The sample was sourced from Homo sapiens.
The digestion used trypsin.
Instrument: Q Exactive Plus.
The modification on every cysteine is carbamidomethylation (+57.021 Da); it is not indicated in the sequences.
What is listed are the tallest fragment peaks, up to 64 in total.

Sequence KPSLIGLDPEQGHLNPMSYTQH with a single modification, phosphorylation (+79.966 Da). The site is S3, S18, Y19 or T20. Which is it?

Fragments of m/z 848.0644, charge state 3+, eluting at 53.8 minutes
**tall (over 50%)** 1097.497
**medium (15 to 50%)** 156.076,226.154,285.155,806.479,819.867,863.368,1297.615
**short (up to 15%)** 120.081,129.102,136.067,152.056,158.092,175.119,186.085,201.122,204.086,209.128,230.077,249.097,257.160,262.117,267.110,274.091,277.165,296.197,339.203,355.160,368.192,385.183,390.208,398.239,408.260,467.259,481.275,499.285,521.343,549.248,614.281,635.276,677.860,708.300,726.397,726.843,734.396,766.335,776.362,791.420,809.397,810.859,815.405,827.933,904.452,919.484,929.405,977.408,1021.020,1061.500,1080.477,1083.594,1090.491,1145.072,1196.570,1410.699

S3, not S18, is consistent with y14++ at 819.867, y7 at 863.368 and b8 at 904.452. S3 accounts for y14++ at 819.867, y7 at 863.368 and b8 at 904.452, which Y19 cannot do. S3 accounts for y14++ at 819.867, y7 at 863.368 and b8 at 904.452, which T20 cannot do. S3 is the site: KPS(ph)LIGLDPEQGHLNPMSYTQH.

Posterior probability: 99%
Identified fragments: {"y1": 156.076, "y14++": 819.867, "b2": 226.154, "y7": 863.368, "b12-H2O": 1297.615, "b8-H3PO4": 806.479, "b8": 904.452, "internal-QG": 186.085, "b15-H3PO4++": 791.420, "parent-H3PO4+++": 815.405, "y8": 977.408, "b2-NH3": 209.128, "b13-H3PO4++": 677.860, "y9": 1090.491, "y2-NH3": 267.110, "y3": 385.183, "y5": 635.276, "y14-H2O++": 810.859, "b14-H3PO4++": 734.396, "internal-QG-CO": 158.092, "b21-H3PO4++": 1145.072, "b4-H3PO4": 408.260, "b5-H3PO4": 521.343, "internal-PMSYTQ": 708.300, "b13++": 726.843, "y10++": 614.281, "internal-PEQ": 355.160}